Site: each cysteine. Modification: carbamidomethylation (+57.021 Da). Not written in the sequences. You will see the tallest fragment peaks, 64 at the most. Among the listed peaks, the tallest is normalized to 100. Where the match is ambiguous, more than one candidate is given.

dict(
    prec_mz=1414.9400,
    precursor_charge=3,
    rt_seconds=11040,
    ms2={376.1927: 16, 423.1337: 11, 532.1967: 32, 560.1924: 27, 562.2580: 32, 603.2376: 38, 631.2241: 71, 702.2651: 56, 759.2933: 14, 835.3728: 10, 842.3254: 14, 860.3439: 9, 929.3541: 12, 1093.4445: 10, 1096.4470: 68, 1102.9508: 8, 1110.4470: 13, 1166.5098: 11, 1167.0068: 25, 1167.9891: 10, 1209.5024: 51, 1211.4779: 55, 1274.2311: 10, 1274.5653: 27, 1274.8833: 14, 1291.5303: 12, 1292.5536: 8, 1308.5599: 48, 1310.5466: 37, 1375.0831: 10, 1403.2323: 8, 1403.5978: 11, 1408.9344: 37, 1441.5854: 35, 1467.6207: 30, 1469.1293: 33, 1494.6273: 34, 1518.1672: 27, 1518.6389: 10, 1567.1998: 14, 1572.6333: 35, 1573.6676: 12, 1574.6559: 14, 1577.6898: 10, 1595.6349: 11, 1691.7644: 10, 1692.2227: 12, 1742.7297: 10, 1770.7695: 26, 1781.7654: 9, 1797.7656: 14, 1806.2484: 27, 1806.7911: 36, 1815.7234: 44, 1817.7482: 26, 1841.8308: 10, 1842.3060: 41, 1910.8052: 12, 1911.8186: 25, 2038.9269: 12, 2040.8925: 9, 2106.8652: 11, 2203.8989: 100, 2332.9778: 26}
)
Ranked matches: {"CFDHAAGTSYVVGETWEKPYQGWMMVDCTCLGEGSGR as its M+1 isotope": 0.90}
Mods: only the fixed ones
Formula: C182H265N49O59S5
Matched intensity: 74%
Cleavages seen: 23 of 36
Taxon: Homo sapiens
Stretches of unproven order: C1-D3, S9-Y10, G13-E14, T15-W16, Y20-Q21, G22-W23, C28-T29, C30-L31, G32-E33, G34-R37
Annotated peaks:
y4 376.1927
y6 562.2580
y8 835.3728
y10 1096.4470
y11 1211.4779
y12 1310.5466
y13 1441.5854
y14 1572.6333
y16 1815.7234
y18 2106.8652
y19 2203.8989
y20 2+ 1166.5098
y25 2+ 1467.6207
y29 2+ 1691.7644
y31 2+ 1770.7695
y33 2+ 1841.8308
b3 423.1337
b4 560.1924
b5 631.2241
b6 702.2651
b7 759.2933
b8 860.3439
b10 1110.4470
b11 1209.5024
b12 1308.5599
b14 1494.6273
b16 1781.7654
b17 1910.8052
b18 2038.9269
b27 2+ 1573.6676
y12-H2O 1292.5536
y19-H2O 2+ 1093.4445
y32-NH3 2+ 1797.7656
b8-H2O 842.3254
b9-H2O 929.3541
b15-H2O 1577.6898
a4 532.1967
a5 603.2376
precursor-NH3 3+ 1408.9344
y20 2+ 13C 1167.0068
b17 13C 1911.8186

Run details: Sampled organism(s): Homo sapiens. The sample: material: saphenous vein tissue; clinical group: varicose vein; extract: 4 M guanidine hydrochloride extract. The proteins were cleaved with trypsin. The peptide ions were fragmented by HCD.